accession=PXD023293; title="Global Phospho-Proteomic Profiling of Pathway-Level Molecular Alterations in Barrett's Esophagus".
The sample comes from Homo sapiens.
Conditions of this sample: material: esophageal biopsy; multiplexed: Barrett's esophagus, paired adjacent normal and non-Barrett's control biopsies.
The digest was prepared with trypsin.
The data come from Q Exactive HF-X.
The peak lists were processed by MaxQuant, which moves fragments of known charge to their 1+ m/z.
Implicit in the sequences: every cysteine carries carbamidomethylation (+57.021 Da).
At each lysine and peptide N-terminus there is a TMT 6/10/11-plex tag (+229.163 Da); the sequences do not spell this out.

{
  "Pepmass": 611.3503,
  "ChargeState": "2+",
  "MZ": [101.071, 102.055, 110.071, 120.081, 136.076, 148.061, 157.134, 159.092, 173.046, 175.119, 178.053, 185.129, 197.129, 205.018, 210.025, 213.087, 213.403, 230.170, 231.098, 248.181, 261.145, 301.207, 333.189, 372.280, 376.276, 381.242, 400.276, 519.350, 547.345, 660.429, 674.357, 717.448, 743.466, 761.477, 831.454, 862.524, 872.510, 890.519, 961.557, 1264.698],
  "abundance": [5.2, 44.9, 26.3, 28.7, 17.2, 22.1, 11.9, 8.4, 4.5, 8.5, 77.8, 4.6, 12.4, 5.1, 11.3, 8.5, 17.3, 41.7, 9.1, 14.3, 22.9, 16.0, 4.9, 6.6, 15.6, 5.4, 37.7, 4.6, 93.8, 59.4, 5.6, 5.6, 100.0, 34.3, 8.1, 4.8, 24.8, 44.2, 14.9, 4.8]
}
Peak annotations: 148.061 y1 +E; 261.145 y2 +L; 301.207 b1 +A; 400.276 b2 +V; 547.345 b3 +F; 660.429 b4 +L; 761.477 b5 +T; 890.519 b6 +E; 961.557 b7 +A; 743.466 b5-H2O; 872.510 b6-H2O; 372.280 a2; 519.350 a3; 862.524 a6; 157.134 AL-CO internal; 185.129 AL internal; 213.087 TE-H2O internal; 231.098 TE internal; 102.055 Imm-E; 120.081 Imm-F; 230.170 tag ion
Candidate: AVFLTEALE
Reliability: almost certain
PTMs: only the fixed ones
Chemical formula: C54[13C]4H93N10[15N]O17
Mass error: +0.4 ppm
Bond coverage: 8 of 8
Protein's organism: Homo sapiens
Order taken from the database: none